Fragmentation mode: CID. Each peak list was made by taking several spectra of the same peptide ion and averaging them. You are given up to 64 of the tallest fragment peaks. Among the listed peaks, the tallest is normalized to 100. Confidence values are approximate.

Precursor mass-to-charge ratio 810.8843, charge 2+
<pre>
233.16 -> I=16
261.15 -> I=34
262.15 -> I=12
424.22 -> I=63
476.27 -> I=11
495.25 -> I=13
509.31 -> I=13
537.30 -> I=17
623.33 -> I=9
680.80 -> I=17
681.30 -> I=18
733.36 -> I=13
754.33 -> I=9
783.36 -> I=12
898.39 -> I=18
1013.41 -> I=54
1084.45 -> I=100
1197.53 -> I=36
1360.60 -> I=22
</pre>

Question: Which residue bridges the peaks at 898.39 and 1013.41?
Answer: A difference of 115.02 is observed; it matches aspartate (D), residue mass 115.03.

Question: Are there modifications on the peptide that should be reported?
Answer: Yes, the following: carbamidomethylation on C8.

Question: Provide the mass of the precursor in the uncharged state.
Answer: 1619.754 Da, where the mass equals 2 times (m/z − 1.00728).

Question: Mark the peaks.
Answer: 476.27: y4 | 623.33: y5 +F | 783.36: y6 +C[+57.0215] | 898.39: y7 +D | 1013.41: y8 +D | 1084.45: y9 +A | 1197.53: y10 +I | 1360.60: y11 +Y | 680.80: y11^2 | 754.33: y12^2 +F | 261.15: b2 +IF | 424.22: b3 +Y | 537.30: b4 +I | 233.16: a2 | 509.31: a4 | 495.25: internal FYIA | 262.15: b2+i | 681.30: y11^2+i

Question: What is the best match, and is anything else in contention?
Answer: IFYIADDC[+57.0215]FELSK
Certainty: firm, 99%

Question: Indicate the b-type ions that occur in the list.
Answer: b2, b3 and b4.

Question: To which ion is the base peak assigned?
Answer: The signal at m/z 1084.45 is annotated y9: the last 9 residues (ADDCFELSK), charge 1+.

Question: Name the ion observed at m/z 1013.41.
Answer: m/z 1013.41 corresponds to y8, i.e. the last 8 residues (DDCFELSK), charge 1+.

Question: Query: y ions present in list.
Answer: y4, y5, y6, y7, y8, y9, y10, y11 and y12.